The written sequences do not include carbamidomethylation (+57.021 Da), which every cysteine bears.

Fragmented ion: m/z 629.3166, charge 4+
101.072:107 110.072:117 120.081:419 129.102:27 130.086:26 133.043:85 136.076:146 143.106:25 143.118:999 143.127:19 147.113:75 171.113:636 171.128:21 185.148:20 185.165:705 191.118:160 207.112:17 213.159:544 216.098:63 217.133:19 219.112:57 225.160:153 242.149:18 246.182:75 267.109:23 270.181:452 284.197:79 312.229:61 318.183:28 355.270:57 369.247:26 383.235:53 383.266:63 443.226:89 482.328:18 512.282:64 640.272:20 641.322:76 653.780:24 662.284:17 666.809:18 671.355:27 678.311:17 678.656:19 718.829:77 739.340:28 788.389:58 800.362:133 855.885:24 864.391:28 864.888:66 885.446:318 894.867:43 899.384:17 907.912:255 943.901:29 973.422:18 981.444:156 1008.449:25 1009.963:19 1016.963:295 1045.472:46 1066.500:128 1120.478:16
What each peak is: none
Peptide: unidentified

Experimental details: Organism(s): Macaca mulatta. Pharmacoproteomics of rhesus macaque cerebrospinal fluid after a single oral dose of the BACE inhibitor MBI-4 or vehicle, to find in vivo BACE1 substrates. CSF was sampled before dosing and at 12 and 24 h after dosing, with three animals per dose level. Experimental condition: material: cerebrospinal fluid. Protein digestion was performed with trypsin. Fragmentation: HCD; instrument: Q Exactive.